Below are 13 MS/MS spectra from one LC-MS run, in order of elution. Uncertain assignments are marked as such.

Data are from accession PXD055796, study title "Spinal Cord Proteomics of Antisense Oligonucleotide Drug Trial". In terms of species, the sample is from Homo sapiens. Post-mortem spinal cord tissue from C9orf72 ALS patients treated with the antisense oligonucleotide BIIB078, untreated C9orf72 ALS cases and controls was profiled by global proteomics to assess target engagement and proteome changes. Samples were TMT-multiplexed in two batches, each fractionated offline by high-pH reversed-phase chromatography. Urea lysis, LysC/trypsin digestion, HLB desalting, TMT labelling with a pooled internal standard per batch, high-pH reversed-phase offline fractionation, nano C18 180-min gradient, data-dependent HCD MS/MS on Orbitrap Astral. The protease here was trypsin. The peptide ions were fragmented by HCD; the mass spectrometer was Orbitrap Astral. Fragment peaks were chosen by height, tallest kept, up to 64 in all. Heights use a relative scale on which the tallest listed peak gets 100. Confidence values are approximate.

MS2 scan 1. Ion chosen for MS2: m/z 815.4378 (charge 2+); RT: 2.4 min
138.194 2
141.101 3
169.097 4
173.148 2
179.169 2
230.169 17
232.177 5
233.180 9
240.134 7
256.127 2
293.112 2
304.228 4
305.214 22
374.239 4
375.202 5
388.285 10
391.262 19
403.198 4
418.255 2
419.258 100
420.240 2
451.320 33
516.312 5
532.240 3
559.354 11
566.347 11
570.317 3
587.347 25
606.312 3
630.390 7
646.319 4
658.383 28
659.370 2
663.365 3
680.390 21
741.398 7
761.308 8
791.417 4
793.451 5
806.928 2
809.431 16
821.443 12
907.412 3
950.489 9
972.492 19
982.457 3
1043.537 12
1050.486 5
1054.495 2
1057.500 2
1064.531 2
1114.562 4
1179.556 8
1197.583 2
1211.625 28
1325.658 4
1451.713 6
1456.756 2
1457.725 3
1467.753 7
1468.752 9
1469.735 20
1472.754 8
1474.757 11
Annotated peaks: {"451.320": "y1", "566.347": "y2", "680.390": "y3", "809.431": "y4", "972.492": "y5", "1043.537": "y6", "1114.562": "y7", "1211.625": "y8", "606.312": "y8^2", "419.258": "b1", "516.312": "b2", "587.347": "b3", "658.383": "b4", "821.443": "b5", "950.489": "b6", "1064.531": "b7", "1179.556": "b8", "663.365": "y3-17", "791.417": "y4-18", "570.317": "b3-17", "391.262": "a1", "559.354": "a3", "630.390": "a4", "793.451": "a5", "806.928": "parent-17^2", "141.101": "internal PA-28", "169.097": "internal PA", "240.134": "internal PAA", "293.112": "internal YE", "403.198": "internal PAAY", "532.240": "internal PAAYE", "305.214": "cleaved tag"}
Rank 1: (tmtpro)-NPAAYENDK(tmtpro) (prob. 99%)
Molecular formula: C59[13C]14H114N14[15N]4O23
Precursor error: -2.7 ppm
Bonds covered: 8 of 8

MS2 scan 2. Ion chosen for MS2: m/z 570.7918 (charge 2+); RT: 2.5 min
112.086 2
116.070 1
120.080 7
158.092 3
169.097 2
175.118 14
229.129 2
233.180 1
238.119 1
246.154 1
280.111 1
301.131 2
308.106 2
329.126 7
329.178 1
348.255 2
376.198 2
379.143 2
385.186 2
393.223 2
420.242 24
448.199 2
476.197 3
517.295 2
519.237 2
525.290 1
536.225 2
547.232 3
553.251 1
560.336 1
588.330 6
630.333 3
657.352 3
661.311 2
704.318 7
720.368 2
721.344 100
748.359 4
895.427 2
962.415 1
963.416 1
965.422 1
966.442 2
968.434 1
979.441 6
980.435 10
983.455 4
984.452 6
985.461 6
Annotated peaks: {"175.118": "y1", "246.154": "y2", "393.223": "y3", "553.251": "y4", "721.344": "y6", "420.242": "b1", "517.295": "b2", "588.330": "b3", "748.359": "b4", "895.427": "b5", "158.092": "y1-17", "229.129": "y2-17", "376.198": "y3-17", "536.225": "y4-17", "704.318": "y6-17", "560.336": "a3", "720.368": "a4", "169.097": "internal PA", "280.111": "internal C(cam)F-28", "308.106": "internal C(cam)F", "329.126": "internal PAC(cam)", "379.143": "internal AC(cam)F", "476.197": "internal PAC(cam)F", "547.232": "internal PAC(cam)FA", "112.086": "immonium R-17", "120.080": "immonium F"}
Rank 1: (tmtpro)-DPAC(cam)FAR (prob. 99%)
Molecular formula: C43[13C]7H78N12[15N]2O14S
Precursor error: -2.4 ppm
Bonds covered: 6 of 6

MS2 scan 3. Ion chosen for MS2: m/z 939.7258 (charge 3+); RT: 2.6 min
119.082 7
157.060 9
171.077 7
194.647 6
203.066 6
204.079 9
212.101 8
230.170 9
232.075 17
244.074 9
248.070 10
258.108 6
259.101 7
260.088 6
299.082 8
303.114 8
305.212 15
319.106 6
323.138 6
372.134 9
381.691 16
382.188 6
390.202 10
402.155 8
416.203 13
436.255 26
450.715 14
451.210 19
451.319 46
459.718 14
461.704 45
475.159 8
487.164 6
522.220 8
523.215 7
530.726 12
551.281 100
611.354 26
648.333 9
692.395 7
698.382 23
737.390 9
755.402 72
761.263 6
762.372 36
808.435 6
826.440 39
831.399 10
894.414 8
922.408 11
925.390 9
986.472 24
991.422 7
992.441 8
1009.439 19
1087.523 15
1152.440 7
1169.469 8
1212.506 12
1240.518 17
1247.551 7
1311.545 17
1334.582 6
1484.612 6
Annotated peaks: {"451.319": "y1", "611.354": "y2", "698.382": "y3", "755.402": "y4", "826.440": "y5", "986.472": "y6", "1087.523": "y7", "1247.551": "y8", "1334.582": "y9", "436.255": "b1", "551.281": "b2", "648.333": "b3", "762.372": "b4", "922.408": "b5", "1009.439": "b6", "1169.469": "b7", "1240.518": "b8", "1311.545": "b9", "737.390": "y4-18", "808.435": "y5-18", "991.422": "b6-18", "1152.440": "b7-17", "894.414": "a5", "1212.506": "a8", "203.066": "internal DS", "204.079": "internal C(cam)A-28", "212.101": "internal PN", "232.075": "internal C(cam)A", "248.070": "internal C(cam)S", "260.088": "internal GDS", "303.114": "internal C(cam)AA", "319.106": "internal SC(cam)A", "372.134": "internal PNC(cam)", "305.212": "cleaved tag"}
Rank 1: (tmtpro)-MDPNC(cam)SC(cam)AAGDSC(cam)TC(cam)AGSC(cam)K(tmtpro) (prob. 99%)
Molecular formula: C95[13C]14H179N29[15N]4O41S6
Precursor error: -2.0 ppm
Bonds covered: 18 of 19

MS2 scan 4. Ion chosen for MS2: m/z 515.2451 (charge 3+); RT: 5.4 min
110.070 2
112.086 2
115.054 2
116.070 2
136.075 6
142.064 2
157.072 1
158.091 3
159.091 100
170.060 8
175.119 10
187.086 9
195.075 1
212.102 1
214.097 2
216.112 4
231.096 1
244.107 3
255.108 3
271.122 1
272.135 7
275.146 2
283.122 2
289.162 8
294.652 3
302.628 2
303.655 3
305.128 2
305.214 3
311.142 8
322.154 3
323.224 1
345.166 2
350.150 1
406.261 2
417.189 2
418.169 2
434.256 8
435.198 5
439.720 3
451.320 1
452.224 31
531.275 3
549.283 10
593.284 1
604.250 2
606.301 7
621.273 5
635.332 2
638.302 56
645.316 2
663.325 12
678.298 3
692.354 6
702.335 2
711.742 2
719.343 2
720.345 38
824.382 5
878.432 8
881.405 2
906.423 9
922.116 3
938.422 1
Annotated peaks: {"175.119": "y1", "289.162": "y2", "452.224": "y3", "638.302": "y4", "824.382": "y5", "881.405": "y6", "938.422": "y7", "434.256": "b1", "549.283": "b2", "606.301": "b3", "663.325": "b4", "720.345": "b5", "906.423": "b6", "158.091": "y1-17", "272.135": "y2-17", "435.198": "y3-17", "621.273": "y4-17", "311.142": "y4-17^2", "531.275": "b2-18", "645.316": "b4-18", "702.335": "b5-18", "406.261": "a1", "635.332": "a4", "692.354": "a5", "878.432": "a6", "216.112": "internal GW-28", "244.107": "internal GW", "322.154": "internal WY-28", "350.150": "internal WY", "112.086": "immonium R-17", "136.075": "immonium Y", "159.091": "immonium W", "305.214": "cleaved tag"}
Rank 1: (tmtpro)-EDGGGWWYNR (prob. 99%)
Molecular formula: C64[13C]7H95N17[15N]2O20
Precursor error: -2.7 ppm
Bonds covered: 9 of 9

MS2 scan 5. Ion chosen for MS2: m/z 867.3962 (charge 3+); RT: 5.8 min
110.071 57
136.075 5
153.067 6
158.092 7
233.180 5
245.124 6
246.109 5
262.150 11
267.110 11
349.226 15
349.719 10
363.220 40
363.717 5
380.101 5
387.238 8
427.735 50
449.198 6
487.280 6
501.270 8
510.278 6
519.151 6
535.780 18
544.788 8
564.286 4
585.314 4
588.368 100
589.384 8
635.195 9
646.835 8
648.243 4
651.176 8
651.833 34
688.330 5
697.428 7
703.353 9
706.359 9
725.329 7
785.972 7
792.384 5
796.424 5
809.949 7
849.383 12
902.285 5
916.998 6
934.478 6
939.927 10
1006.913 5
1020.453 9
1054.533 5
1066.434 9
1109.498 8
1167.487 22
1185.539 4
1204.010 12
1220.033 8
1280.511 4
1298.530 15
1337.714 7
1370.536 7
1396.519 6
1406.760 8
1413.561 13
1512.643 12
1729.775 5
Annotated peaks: {"262.150": "y2", "849.383": "y8", "1066.434": "y10", "1167.487": "y11", "1298.530": "y12", "1413.561": "y13", "1512.643": "y14", "1006.913": "y18^2", "588.368": "b2", "363.220": "b3^2", "427.735": "b4^2", "501.270": "b5^2", "544.788": "b6^2", "651.833": "b8^2", "1020.453": "b15^2", "158.092": "y1-17", "245.124": "y2-17", "1280.511": "y12-18", "1396.519": "y13-17", "535.780": "b6-18^2", "585.314": "b7-18^2", "697.428": "a3", "267.110": "internal HE", "110.071": "immonium H"}
Rank 1: (ac)-P(ox)K(tmtpro)HEFSVDMTC(cam)GGC(cam)AEAVSR (prob. 98%)
Molecular formula: C101[13C]7H171N29[15N]2O37S3
Precursor error: -4.7 ppm
Bonds covered: 12 of 19

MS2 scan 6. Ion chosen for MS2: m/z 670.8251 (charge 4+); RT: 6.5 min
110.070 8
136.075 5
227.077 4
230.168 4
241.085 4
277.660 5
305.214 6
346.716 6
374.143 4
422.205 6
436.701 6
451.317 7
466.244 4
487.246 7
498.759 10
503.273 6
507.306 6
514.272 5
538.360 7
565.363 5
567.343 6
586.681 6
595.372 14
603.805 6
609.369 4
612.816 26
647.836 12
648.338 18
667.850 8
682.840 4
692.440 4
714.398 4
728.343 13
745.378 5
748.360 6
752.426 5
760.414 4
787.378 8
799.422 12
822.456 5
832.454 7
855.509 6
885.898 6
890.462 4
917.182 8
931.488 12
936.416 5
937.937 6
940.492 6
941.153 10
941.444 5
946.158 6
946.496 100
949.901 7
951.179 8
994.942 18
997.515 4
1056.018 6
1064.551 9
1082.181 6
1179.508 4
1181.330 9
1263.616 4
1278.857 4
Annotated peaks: {"451.317": "y1", "538.360": "y2", "595.372": "y3", "692.440": "y4", "346.716": "y4^2", "567.343": "b2", "498.759": "b5^2", "612.816": "b7^2", "648.338": "b8^2", "728.343": "b9^2", "994.942": "b14^2", "603.805": "b7-18^2", "885.898": "b12-18^2", "110.070": "immonium H", "136.075": "immonium Y", "305.214": "cleaved tag"}
Rank 1: (tmtpro)-YVHYEIDAC(cam)MDSEAPGSK(tmtpro) (prob. 99%)
Molecular formula: C104[13C]14H180N24[15N]4O38S2
Precursor error: -3.5 ppm
Bonds covered: 9 of 17

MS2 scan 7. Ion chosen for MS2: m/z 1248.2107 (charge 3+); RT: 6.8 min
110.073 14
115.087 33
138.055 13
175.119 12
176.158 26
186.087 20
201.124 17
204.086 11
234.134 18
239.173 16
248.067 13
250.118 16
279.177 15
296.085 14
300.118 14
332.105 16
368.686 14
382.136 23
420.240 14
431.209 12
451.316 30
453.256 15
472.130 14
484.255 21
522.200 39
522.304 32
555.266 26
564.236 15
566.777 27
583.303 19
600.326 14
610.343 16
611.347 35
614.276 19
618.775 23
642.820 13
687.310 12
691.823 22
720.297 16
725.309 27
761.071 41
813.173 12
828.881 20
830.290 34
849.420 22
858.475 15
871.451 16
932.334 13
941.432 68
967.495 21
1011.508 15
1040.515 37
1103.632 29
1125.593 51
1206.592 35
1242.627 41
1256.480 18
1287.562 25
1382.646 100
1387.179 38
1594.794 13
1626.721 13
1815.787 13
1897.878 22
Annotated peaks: {"451.316": "y1", "611.347": "y2", "967.495": "y5", "484.255": "y5^2", "1382.646": "y9", "691.823": "y9^2", "1626.721": "y11", "420.240": "b1", "583.303": "b2", "941.432": "b5", "1040.515": "b6", "1287.562": "b8", "332.105": "internal SDE", "522.200": "internal YPTC(cam)"}
Rank 1: (tmtpro)-DYPTC(cam)VSC(cam)GC(cam)NPVGSASDEPC(cam)TGPC(cam)VC(cam)K(tmtpro) (prob. 90%)
Molecular formula: C139[13C]14H242N38[15N]4O54S6
Precursor error: -1.4 ppm
Bonds covered: 10 of 27

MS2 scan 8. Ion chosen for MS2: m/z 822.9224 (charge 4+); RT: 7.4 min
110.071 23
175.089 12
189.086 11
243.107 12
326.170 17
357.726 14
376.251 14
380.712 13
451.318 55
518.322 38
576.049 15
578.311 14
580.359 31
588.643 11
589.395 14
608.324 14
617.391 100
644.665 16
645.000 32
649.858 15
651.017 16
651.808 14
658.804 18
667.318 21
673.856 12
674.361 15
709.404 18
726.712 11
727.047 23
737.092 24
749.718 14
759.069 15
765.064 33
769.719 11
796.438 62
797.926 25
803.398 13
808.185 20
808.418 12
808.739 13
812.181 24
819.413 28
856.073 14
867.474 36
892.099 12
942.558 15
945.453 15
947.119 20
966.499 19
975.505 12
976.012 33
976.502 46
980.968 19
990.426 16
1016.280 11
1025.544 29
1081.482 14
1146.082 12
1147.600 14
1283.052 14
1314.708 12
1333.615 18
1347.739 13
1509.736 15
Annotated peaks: {"451.318": "y1", "580.359": "y2", "709.404": "y3", "796.438": "y4", "867.474": "y5", "376.251": "b1", "518.322": "b3", "617.391": "b4", "942.558": "b7", "975.505": "b15^2", "1146.082": "b18^2", "966.499": "b15-18^2", "589.395": "a4", "326.170": "internal PVE", "110.071": "immonium H"}
Rank 1: (tmtpro)-AAAVPVEFQEHHLSEVQNMASEEK(tmtpro) (prob. 90%)
Molecular formula: C131[13C]14H228N34[15N]4O46S
Precursor error: -4.2 ppm
Bonds covered: 11 of 23

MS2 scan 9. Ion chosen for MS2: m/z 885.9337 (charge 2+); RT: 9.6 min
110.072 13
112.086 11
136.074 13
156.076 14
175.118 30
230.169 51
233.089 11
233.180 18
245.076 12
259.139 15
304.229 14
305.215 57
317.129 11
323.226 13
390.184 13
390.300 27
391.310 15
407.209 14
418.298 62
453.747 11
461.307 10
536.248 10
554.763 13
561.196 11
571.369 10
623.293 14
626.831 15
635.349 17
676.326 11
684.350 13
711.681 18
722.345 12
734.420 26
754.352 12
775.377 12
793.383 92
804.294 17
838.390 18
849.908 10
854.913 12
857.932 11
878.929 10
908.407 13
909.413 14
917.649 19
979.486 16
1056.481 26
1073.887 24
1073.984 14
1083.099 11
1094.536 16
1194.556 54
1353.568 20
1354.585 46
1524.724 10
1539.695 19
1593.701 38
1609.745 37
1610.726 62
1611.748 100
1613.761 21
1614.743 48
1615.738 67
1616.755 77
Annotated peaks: {"175.118": "y1", "407.209": "y3", "536.248": "y4", "623.293": "y5", "722.345": "y6", "793.383": "y7", "908.407": "y8", "1353.568": "y12", "418.298": "b1", "635.349": "b3", "734.420": "b4", "259.139": "y2-17", "390.184": "y3-17", "775.377": "y7-18", "390.300": "a1", "317.129": "internal C(cam)GV", "112.086": "immonium R-17", "305.215": "cleaved tag", "909.413": "y8+i"}
Rank 1: (tmtpro)-IC(cam)GVEDAVSEMTR (prob. 99%)
Molecular formula: C66[13C]7H124N18[15N]2O26S2
Precursor error: -4.7 ppm
Bonds covered: 10 of 12

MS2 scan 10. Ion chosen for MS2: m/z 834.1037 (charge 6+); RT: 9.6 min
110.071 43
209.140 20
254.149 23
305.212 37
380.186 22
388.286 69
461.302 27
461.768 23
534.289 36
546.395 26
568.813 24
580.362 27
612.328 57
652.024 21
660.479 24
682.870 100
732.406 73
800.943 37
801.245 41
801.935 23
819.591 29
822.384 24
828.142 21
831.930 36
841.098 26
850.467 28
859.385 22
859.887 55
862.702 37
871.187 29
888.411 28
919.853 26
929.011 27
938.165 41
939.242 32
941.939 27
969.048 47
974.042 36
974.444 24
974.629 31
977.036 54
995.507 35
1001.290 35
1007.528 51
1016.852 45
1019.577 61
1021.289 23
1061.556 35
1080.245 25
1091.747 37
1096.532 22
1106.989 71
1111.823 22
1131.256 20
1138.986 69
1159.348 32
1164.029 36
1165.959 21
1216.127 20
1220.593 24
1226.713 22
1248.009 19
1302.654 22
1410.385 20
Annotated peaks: {"580.362": "y2", "461.768": "y5^2", "568.813": "y7^2", "682.870": "y9^2", "732.406": "y10^2", "800.943": "y11^2", "534.289": "y11^3", "850.467": "y12^2", "977.036": "y15^2", "871.187": "y18^3", "612.328": "b3", "888.411": "b5", "254.149": "internal PGV", "110.071": "immonium H", "305.212": "cleaved tag"}
Rank 1: (tmtpro)-GSYM(ox)EVEDNRSQVETDDLILK(tmtpro)PGVVHVIDVDRGEEK(tmtpro) (prob. 90%)
Molecular formula: C197[13C]21H355N51[15N]6O73S
Precursor error: -5.6 ppm
Bonds covered: 11 of 35

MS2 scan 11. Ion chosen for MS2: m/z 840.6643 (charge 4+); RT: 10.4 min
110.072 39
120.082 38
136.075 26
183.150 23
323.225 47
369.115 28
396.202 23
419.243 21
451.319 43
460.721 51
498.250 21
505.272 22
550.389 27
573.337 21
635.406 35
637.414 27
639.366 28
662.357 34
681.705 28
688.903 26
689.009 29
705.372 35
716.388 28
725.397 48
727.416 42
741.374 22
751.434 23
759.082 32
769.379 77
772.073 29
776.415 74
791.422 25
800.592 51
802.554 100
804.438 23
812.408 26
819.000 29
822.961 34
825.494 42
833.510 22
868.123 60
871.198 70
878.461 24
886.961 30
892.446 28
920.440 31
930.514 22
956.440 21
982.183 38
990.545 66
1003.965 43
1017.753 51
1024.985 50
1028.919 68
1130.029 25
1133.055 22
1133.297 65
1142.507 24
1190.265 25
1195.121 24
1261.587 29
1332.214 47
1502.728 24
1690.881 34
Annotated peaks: {"451.319": "y1", "725.397": "y9^2", "662.357": "b3", "920.440": "b5", "1261.587": "b19^2", "716.388": "y9-18^2", "892.446": "a5", "110.072": "immonium H", "136.075": "immonium Y"}
Rank 1: (tmtpro)-NGWEEIGEVDENYAPIHTYQVC(cam)K(tmtpro) (prob. 60%)

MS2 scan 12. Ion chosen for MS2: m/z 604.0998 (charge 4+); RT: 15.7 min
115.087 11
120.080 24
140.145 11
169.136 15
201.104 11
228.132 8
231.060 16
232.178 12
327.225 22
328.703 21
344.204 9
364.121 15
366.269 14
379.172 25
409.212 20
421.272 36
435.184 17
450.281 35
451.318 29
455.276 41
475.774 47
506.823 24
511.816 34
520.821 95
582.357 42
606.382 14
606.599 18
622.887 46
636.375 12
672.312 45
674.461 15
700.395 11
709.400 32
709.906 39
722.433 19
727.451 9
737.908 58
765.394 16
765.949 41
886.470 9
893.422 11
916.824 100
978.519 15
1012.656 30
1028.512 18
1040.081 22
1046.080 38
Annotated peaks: {"451.318": "y1", "582.357": "y2", "328.703": "b3^2", "520.821": "b7^2", "709.400": "b10^2", "737.908": "b11^2", "455.276": "b6-18^2", "511.816": "b7-18^2", "700.395": "b10-18^2", "435.184": "internal FTEG", "120.080": "immonium F", "709.906": "b10^2+i"}
Rank 1: (tmtpro)-LTHAISIFTEGILMMK(tmtpro) (prob. 90%)
Molecular formula: C98[13C]14H187N21[15N]4O28S2
Precursor error: -2.9 ppm
Bonds covered: 6 of 15

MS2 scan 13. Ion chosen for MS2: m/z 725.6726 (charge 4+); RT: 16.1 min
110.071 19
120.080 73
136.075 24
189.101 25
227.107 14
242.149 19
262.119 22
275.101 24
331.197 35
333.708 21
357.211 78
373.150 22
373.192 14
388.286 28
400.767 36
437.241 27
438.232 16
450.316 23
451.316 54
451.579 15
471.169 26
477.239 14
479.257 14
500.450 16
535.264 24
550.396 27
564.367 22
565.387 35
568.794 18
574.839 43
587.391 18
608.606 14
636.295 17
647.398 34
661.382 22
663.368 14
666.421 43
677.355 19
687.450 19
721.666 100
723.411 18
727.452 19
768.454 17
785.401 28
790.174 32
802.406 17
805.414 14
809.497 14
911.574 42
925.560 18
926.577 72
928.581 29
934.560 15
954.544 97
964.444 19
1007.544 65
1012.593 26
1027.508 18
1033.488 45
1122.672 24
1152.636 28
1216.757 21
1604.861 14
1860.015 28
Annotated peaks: {"451.316": "y1", "550.396": "y2", "687.450": "y3", "400.767": "y4^2", "928.581": "y5", "666.421": "b3", "926.577": "b5", "911.574": "y5-17", "1860.015": "y13-17", "373.192": "internal IMQ", "437.241": "internal PLPE", "110.071": "immonium H", "120.080": "immonium F"}
Rank 1: (tmtpro)-LFTFLPLPEIDHIMQLHVK(tmtpro) (prob. 90%)
Molecular formula: C126[13C]14H221N27[15N]4O32S
Precursor error: -2.7 ppm
Bonds covered: 7 of 18